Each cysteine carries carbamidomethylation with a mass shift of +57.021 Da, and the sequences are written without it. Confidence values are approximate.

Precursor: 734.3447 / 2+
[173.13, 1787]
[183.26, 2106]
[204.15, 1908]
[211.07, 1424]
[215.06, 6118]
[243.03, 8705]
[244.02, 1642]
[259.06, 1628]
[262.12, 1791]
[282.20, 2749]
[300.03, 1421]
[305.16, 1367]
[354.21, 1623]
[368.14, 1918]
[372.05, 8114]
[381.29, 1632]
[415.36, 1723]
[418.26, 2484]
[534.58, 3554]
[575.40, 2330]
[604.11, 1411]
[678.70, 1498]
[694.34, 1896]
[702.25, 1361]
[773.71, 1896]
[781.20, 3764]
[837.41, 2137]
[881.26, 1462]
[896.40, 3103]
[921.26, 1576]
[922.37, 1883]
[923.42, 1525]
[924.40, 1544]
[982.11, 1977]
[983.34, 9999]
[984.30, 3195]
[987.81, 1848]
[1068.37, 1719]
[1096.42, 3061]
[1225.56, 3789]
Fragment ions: 262.12 -> y2 +DK; 418.26 -> y4 +GV; 694.34 -> y6 +FE; 781.20 -> y7 +S; 896.40 -> y8 +N(+0.98); 983.34 -> y9 +S; 1096.42 -> y10 +I; 1225.56 -> y11 +E; 243.03 -> b2 +LE; 372.05 -> b3 +E; 921.26 -> b8; 354.21 -> b3-H2O; 215.06 -> a2; 984.30 -> y9 M+1
Peptide matches:
  LEEISN(+0.98)SFEGVDK [99%]
PTMs: deamidation on N6; Theoretical neutral mass: 1466.6777 Da; Explained intensity: 56%; Cleavages seen: 9 of 12; Species: Filifactor alocis; Order not shown by the fragments: L1-E2, G10-V11, D12-K13

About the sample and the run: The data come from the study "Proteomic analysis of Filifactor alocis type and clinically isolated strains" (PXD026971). The sample was sourced from Filifactor alocis. Sample details: material: cells; medium: fastidious anaerobe agar; time: 3 days; extract: tryptic digest (PreOmics iST). The digestion used trypsin. Instrument: Orbitrap Fusion, HCD. Fragment tolerance: 0.5 m/z.